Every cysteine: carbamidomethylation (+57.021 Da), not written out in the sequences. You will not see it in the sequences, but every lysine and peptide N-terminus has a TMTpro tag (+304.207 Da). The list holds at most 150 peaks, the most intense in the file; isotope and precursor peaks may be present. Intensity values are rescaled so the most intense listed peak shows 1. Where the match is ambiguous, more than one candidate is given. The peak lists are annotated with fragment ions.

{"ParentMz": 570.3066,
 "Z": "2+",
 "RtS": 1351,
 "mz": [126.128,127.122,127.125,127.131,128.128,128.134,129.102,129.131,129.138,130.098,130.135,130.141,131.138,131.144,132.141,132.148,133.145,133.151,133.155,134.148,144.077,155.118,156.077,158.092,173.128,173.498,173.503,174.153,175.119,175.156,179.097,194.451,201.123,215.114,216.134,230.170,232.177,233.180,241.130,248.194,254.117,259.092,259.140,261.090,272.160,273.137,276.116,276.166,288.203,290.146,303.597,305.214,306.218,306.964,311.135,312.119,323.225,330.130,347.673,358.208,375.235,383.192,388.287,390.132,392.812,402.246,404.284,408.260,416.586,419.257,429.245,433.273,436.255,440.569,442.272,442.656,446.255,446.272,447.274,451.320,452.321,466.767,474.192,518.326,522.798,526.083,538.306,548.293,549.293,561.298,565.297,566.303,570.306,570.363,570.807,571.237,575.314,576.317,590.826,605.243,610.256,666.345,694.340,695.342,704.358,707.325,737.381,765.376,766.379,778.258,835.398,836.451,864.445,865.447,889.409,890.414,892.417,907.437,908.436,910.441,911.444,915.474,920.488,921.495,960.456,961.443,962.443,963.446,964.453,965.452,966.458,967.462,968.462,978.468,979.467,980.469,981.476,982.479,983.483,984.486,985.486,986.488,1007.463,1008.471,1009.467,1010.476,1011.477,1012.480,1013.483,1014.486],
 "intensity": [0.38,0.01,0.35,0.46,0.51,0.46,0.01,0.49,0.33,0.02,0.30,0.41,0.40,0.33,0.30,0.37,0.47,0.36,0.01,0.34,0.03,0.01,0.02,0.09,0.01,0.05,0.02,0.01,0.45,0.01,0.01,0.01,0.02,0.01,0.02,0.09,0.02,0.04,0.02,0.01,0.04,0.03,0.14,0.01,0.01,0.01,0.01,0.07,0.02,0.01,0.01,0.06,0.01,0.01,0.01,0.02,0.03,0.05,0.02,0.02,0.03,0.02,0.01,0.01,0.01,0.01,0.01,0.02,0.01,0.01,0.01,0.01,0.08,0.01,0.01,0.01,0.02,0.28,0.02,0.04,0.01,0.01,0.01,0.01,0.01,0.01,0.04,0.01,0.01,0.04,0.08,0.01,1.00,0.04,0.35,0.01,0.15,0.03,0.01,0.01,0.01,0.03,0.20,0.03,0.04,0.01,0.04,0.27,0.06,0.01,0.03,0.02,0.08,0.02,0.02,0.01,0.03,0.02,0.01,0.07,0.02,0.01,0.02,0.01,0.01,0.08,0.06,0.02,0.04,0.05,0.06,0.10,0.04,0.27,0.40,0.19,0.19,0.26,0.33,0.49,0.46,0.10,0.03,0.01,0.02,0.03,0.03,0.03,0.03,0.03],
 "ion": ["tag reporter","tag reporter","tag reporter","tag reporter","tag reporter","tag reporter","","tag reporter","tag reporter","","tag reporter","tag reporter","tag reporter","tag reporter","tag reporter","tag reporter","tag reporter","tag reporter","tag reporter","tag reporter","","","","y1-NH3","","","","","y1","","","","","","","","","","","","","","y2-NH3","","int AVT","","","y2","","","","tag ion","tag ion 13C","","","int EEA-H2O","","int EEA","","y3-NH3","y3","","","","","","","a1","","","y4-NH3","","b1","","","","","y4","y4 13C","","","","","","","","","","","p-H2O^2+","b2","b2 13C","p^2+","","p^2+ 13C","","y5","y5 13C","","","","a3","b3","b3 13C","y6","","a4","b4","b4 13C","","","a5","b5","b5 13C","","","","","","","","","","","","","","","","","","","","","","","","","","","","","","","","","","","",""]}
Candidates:
#1 MEEAVTR: very high
Mods: only the fixed ones
Molecular formula: C41[13C]7H83N11[15N]2O16S
Precursor mass error: +0.8 ppm
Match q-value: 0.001
Precursor neutral mass: 1138.599 Da
Residues whose order the peaks leave open: none

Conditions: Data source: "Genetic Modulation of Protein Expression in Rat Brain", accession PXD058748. Origin (species): Rattus norvegicus. Sample details: material: whole brain. Digestion of the proteins employed trypsin. MS/MS on Orbitrap Fusion, fragmentation by HCD.